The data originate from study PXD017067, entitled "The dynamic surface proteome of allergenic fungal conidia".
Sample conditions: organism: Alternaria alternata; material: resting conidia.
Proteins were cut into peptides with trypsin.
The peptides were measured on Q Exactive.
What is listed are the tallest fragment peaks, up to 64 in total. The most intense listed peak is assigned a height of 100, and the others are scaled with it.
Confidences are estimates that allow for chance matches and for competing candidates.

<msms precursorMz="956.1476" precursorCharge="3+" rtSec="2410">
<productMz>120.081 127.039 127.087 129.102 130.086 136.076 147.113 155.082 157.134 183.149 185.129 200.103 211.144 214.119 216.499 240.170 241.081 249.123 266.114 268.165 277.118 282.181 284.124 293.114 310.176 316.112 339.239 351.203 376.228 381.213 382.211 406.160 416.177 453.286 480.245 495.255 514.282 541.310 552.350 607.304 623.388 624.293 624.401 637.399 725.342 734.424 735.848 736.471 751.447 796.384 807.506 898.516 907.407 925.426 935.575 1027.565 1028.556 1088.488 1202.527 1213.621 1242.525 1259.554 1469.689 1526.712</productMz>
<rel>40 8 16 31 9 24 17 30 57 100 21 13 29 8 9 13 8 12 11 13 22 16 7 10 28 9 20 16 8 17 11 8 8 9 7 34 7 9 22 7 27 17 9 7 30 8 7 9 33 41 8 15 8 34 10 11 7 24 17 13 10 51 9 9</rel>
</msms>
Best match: ALPIKNVAQFEEGPIGNYEATENAYK, very high, 99%
Formula: C129H196N32O42 | Explained intensity: 82% | Backbone bonds with an ion: 19 of 25 | Observed mass: 2865.421 Da
Fragment matches: imm. F at 120.081; int. GP-CO at 127.087; y1-H2O at 129.102; y1-NH3 at 130.086; imm. Y at 136.076; y1 at 147.113; int. GP at 155.082; a2 at 157.134; int. LP-CO at 183.149; b2 at 185.129; int. AQ at 200.103; int. LP at 211.144; int. NV at 214.119; int. FE-CO at 249.123; int. EGP-H2O at 266.114; int. GPI at 268.165; int. FE at 277.118; b3 at 282.181; int. EGP at 284.124; int. YE at 293.114; y2 at 310.176; int. EEG at 316.112; int. PIK at 339.239; y3 at 381.213; int. PIGN at 382.211; int. FEE at 406.160; int. ATEN at 416.177; y4 at 495.255; int. PIKNV at 552.350; int. PIKNVA at 623.388; y5 at 624.293; b6 at 637.399; y6 at 725.342; b7 at 736.471; y7 at 796.384; b8 at 807.506; y8-H2O at 907.407; y8 at 925.426; b9 at 935.575; y9 at 1088.488; y10 at 1202.527; y11-NH3 at 1242.525; y11 at 1259.554; y13 at 1469.689; y14 at 1526.712